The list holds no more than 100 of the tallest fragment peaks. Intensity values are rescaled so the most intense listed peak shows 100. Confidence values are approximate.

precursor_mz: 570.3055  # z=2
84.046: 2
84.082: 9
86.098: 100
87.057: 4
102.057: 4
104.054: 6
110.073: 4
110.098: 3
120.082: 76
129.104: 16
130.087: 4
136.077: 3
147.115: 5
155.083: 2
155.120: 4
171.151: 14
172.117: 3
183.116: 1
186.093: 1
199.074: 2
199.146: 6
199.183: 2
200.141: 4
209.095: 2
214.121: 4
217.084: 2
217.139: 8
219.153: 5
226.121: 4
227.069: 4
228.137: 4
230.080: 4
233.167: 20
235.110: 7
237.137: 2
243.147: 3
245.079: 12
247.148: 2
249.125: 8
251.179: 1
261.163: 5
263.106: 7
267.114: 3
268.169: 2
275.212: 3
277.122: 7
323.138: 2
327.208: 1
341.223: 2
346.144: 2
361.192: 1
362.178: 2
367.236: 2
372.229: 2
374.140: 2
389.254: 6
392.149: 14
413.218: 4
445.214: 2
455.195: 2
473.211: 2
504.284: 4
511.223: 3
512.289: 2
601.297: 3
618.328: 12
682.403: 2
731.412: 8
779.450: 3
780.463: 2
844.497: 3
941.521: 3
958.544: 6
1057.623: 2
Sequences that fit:
#1 [Acetyl]-GKYINIDFK (prob. 98%)
Monoisotopic mass: 1138.6023 Da; Precursor neutral mass: 1138.596 Da; Residues the ladder does not order: G1-K2, Y3-I4, D7-F8
Ion assignments: immonium K-NH3 (84.082), immonium L/I (86.098), immonium N (87.057), immonium F (120.082), y1-H2O (129.104), y1-NH3 (130.087), immonium Y (136.077), y1 (147.115), a2 (200.141), b2 (228.137), internal DF-CO (235.110), internal DF (263.106), internal INI (341.223), b4 (504.284), b5-NH3 (601.297), b5 (618.328), b6 (731.412)

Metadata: organism=Borreliella burgdorferi. Sample details: strain: B31; time: stationary phase; method: Q Exactive.